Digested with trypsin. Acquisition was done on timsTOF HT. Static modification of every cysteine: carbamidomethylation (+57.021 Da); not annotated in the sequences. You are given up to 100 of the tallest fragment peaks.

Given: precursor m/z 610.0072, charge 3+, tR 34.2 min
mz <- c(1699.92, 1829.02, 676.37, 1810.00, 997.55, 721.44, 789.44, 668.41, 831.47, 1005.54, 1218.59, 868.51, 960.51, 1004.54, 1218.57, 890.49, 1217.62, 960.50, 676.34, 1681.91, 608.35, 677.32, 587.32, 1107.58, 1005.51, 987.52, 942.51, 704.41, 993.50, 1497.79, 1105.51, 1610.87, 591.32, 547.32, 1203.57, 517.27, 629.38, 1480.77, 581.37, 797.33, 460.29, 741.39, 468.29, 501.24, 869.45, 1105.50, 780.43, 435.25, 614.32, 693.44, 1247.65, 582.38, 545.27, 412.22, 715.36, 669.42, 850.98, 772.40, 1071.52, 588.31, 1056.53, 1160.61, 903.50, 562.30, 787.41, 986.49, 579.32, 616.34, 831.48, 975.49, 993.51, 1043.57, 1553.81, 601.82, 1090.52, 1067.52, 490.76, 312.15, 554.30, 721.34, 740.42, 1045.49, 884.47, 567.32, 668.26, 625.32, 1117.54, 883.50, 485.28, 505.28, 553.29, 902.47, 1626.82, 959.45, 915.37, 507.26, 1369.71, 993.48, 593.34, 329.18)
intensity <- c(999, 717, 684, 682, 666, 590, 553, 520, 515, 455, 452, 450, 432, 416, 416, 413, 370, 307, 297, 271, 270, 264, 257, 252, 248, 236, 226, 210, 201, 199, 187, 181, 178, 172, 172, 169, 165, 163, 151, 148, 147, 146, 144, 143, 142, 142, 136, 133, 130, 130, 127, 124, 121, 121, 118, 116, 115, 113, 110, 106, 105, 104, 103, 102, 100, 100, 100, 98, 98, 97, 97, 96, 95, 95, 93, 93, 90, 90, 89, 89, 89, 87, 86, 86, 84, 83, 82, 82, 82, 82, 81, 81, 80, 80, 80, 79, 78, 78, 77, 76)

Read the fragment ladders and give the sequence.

The precursor at m/z 610.0072, charge 3+, has a neutral mass of 1827.000 Da.

Series: y; read from: C-terminus; start: water plus a proton (19.018):
y? 468.29: +449.27 = a gap (residues unknown)
y? 581.37: +113.08 = L/I
y? 668.41: +87.04 = S
y? 831.47: +163.06 = Y
y? 960.51: +129.04 = E
y? 1107.58: +147.07 = F
y? 1699.92: +592.34 = a gap (residues unknown)
Delta mass, final y ion to intact peptide (MH+): 128.09 = K

The b ladder begins at 1.007 (a proton) and is read from the N-terminus:
b? 608.35: +607.34 = a gap (residues unknown)
b? 721.44: +113.09 = L/I
b? 868.51: +147.07 = F
b? 997.55: +129.04 = E
b? 1160.61: +163.06 = Y
b? 1247.65: +87.04 = S
b? 1497.79: +250.14 = a gap consistent with H + L/I
b? 1610.87: +113.08 = L/I
b? 1681.91: +71.04 = A
From the last b ion to the whole peptide (MH+, less water): 128.09 = K

Joining the ladders at b 608.35 and y 1699.92: 479.26 = a gap (residues unknown)
Joining the ladders at b 1497.79 and y 468.29: 137.07 = H

So far the sequence reads K[479.26]LFEYSLHLAK, with masses in place of the unread parts. I and L are not distinguished.

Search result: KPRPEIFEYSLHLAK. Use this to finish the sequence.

479.26 = PRPE (calculated 479.249)
Total: 1827.004 Da calculated, 1827.000 Da from the precursor.

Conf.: 99%
Fragment assignments: 468.29 y4 | 581.37 y5 | 668.41 y6 | 831.47 y7 | 960.51 y8 | 1107.58 y9 | 554.30 y9(2+) | 1699.92 y14 | 608.35 b5 | 721.44 b6 | 868.51 b7 | 997.55 b8 | 1160.61 b9 | 1247.65 b10 | 1497.79 b12 | 1610.87 b13 | 1681.91 b14 | 942.51 y8-H2O | 715.36 y12-NH3(2+) | 591.32 b5-NH3 | 704.41 b6-NH3 | 490.76 b8-NH3(2+) | 1480.77 b12-NH3 | 693.44 a6 | 501.24 int YSLH | 593.34 int PRPEI